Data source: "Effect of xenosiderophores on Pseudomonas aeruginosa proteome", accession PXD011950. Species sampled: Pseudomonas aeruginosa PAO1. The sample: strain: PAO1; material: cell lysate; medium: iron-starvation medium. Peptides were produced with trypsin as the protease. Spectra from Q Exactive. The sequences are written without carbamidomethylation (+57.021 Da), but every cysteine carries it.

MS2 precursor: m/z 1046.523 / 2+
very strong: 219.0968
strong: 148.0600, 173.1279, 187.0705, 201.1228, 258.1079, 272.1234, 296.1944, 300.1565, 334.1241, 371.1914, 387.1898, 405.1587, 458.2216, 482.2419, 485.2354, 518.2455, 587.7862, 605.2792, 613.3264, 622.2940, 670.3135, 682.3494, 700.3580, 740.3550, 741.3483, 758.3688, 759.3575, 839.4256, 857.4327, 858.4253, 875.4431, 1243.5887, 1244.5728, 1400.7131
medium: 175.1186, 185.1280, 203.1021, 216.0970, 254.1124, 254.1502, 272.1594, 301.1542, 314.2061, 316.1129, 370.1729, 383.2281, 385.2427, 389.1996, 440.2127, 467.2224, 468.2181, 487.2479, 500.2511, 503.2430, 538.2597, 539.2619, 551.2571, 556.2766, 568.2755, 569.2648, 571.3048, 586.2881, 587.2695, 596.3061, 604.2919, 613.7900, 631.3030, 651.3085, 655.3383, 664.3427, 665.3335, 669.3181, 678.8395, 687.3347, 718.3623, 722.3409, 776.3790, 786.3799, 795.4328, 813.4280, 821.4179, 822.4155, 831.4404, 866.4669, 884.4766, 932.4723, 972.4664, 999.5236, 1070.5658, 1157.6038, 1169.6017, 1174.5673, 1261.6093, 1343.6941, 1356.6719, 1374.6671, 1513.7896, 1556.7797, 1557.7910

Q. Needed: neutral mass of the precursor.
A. In daltons, 2091.031, from (m/z − 1.00728) × 2.

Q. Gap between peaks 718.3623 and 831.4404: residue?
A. A gap of 113.0781 fits leucine or isoleucine (L/I), residue mass 113.0841.

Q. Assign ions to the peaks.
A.
  219.0968 y2
  201.1228 SL internal
  371.1914 b4-H2O
  758.3688 b8-H2O
  148.0600 y1
  857.4327 b9-H2O
  605.2792 y6
  875.4431 b9
  405.1587 y4
  272.1234 b3-H2O
  300.1565 LAD internal
  173.1279 SL-CO internal
  858.4253 b9-NH3
  296.1944 SLL-H2O internal
  759.3575 b8-NH3
  1243.5887 b14-H2O
  700.3580 y7-H2O
  334.1241 y3
  187.0705 AD internal
  1244.5728 b14-NH3
  518.2455 y5
  258.1079 ADA internal
  485.2354 b5-H2O
  272.1594 TAV internal
  776.3790 b8
  604.2919 b6
  1174.5673 b13
  718.3623 y7
  1557.7910 b17-NH3
  586.2881 b6-H2O
  1356.6719 b15-H2O
  503.2430 b5
  813.4280 y8-H2O
  216.0970 NT internal
  1556.7797 b17-H2O
  587.2695 b6-NH3
  203.1021 b2
  687.3347 b7-H2O
  1261.6093 b14
  389.1996 b4
  316.1129 y3-H2O
  185.1280 LA internal
  1374.6671 b15
  254.1502 TAV-H2O internal
  932.4723 b10
  831.4404 y8
  972.4664 b11-NH3
  385.2427 ASLL internal
  314.2061 SLL internal

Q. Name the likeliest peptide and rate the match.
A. {"TTSVNTTAVGGNASLLSLADAE": "very strong, 99%"}

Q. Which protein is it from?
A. Bifunctional protein PutA (putA, Q9I5F6), residues 1039 to 1060.

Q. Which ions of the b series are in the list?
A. b2, b4, b5, b6, b8, b9, b10, b13, b14 and b15.

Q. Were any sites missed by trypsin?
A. Count: 0.